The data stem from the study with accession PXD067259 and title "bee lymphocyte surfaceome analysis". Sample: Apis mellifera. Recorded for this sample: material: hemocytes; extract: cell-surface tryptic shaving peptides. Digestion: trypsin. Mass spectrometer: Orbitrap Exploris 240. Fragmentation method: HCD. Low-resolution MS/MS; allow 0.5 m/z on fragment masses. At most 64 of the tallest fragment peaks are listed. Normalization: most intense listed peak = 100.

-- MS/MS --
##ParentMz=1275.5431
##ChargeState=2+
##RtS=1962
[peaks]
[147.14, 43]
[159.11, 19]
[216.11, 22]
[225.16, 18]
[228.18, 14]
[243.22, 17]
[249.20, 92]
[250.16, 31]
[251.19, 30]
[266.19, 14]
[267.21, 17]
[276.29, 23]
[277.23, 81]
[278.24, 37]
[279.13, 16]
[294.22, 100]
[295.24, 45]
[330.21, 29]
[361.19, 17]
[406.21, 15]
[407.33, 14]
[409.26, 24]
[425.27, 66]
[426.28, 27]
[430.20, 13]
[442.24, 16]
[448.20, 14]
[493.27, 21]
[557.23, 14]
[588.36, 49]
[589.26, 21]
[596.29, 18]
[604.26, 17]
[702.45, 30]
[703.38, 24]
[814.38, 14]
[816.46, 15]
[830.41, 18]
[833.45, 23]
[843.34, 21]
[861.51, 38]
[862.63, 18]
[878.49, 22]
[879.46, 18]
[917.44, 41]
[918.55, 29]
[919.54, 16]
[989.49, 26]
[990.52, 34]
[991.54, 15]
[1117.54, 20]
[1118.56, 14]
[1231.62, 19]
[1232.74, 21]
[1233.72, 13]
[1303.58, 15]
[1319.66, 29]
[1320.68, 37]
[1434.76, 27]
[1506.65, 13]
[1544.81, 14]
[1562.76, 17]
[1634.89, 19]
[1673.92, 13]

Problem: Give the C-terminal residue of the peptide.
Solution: Lysine (K)

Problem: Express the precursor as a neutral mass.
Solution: The calculation (m/z − 1.00728) × 2 returns 2549.072 Da.

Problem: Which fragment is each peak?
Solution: {"147.14": "y1", "159.11": "W immonium", "249.20": "a2", "276.29": "y2-H2O", "277.23": "b2", "294.22": "y2", "425.27": "y3", "588.36": "y4", "589.26": "y4 iso1", "702.45": "y5", "830.41": "y6", "833.45": "a7", "843.34": "b7-H2O", "861.51": "b7", "862.63": "b7 iso1", "917.44": "y7", "918.55": "y7 iso1", "989.49": "b8", "1117.54": "b9", "1118.56": "b9 iso1", "1231.62": "y9", "1319.66": "b11"}

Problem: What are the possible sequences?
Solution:
- YIMDNSHQQSDWQSQNYMFK (confidence 0.99)

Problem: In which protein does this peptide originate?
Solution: Bee antiviral protein-1 (bap-1, A0A222LPT2), residues 1350 to 1369 (shared; other genes: 1).

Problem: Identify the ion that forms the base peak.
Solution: m/z 294.22 corresponds to y2, i.e. the last 2 residues (FK), charge 1+.

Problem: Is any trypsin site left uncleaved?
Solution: Missed cleavages: none.

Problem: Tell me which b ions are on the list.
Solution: b2, b7, b8, b9 and b11.